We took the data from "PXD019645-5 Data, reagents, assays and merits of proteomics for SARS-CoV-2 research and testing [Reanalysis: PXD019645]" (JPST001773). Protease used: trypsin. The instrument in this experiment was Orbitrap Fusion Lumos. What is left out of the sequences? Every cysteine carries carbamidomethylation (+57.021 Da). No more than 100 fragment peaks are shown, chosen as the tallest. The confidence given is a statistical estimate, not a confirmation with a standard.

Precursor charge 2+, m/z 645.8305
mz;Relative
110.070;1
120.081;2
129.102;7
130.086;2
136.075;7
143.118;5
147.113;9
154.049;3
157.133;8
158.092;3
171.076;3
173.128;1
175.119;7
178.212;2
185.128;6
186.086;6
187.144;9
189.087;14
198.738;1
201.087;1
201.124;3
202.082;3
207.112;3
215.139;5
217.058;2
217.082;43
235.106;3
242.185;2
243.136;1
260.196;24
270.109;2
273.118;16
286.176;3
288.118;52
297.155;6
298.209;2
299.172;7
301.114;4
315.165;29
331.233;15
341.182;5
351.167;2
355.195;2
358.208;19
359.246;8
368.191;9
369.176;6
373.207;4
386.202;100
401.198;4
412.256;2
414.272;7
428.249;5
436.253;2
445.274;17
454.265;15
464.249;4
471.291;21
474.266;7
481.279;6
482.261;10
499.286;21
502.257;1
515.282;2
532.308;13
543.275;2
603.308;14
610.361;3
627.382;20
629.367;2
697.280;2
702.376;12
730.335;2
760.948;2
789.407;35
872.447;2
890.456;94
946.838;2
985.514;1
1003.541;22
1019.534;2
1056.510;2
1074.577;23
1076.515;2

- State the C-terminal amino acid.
  R, that is, arginine.

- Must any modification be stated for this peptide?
  Negative.

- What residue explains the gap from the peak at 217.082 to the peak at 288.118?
  Here the gap is 71.036, a match for alanine (A) with its residue mass of 71.037.

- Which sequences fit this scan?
  SEAITSVEDAIR - almost certain

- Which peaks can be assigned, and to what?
  175.119 y1; 474.266 y4; 603.308 y5; 702.376 y6; 789.407 y7; 890.456 y8; 1003.541 y9; 1074.577 y10; 217.082 b2; 288.118 b3; 401.198 b4; 158.092 y1-NH3; 386.202 y7-H2O 2+; 872.447 y8-H2O; 270.109 b3-H2O; 189.087 a2; 373.207 a4; 157.133 internal-AI-CO; 185.128 internal-AI; 187.144 internal-IT-CO; 201.087 internal-EA; 215.139 internal-IT; 286.176 internal-AIT

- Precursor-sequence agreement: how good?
  The calculated m/z is 645.8304, so the error is +0.1 ppm.

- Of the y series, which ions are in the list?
  y1, y4, y5, y6, y7, y8, y9 and y10.

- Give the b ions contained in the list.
  b2, b3 and b4.

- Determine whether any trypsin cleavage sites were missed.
  Missed sites: 0.